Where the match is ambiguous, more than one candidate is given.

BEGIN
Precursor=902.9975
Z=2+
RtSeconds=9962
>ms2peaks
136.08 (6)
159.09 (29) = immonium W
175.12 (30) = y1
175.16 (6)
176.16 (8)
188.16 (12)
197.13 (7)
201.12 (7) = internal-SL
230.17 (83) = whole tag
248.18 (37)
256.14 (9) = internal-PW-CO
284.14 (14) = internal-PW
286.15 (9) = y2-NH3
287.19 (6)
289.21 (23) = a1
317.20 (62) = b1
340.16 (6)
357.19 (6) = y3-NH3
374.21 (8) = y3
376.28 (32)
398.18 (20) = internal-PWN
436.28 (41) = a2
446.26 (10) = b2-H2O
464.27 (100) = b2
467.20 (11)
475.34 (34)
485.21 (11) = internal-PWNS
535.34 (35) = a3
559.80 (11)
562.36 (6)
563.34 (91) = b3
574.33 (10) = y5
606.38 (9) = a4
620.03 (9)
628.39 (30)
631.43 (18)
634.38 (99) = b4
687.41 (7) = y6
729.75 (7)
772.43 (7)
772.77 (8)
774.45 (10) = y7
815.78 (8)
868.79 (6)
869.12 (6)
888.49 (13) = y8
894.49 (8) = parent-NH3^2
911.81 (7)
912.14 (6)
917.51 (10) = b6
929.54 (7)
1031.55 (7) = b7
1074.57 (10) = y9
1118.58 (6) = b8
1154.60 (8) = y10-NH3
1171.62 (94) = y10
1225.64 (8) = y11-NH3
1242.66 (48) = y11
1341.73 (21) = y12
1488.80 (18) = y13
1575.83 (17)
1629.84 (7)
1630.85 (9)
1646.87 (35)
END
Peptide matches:
1. (+229.16)-SFVAPWNSLSLAQR - 99%
Elemental formula: C80[13C]4H130N21[15N]O22 | Monoisotopic mass: 1803.9835 Da | Precursor mass error: -1.7 ppm | Explained intensity: 72% | Backbone bonds with an ion: 11 of 13 | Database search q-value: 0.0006 | Protein match: Metalloproteinase inhibitor 1 (TIMP1, P01033) | Protein positions: 123-136 | Taxon: Homo sapiens | Neutral mass: 1803.980 Da | Residues whose order the peaks leave open: S10-L11, A12-Q13

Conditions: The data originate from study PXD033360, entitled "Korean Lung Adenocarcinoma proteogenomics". The sample under study is from Homo sapiens. Sample details: material: lung tissue; clinical group: never-smoker lung adenocarcinoma without EGFR or ALK alteration; extract: tryptic peptides, high-pH reversed-phase fraction, global proteome; fraction: 1. The proteins were cleaved with trypsin. Instrument = Q Exactive; fragmentation = HCD.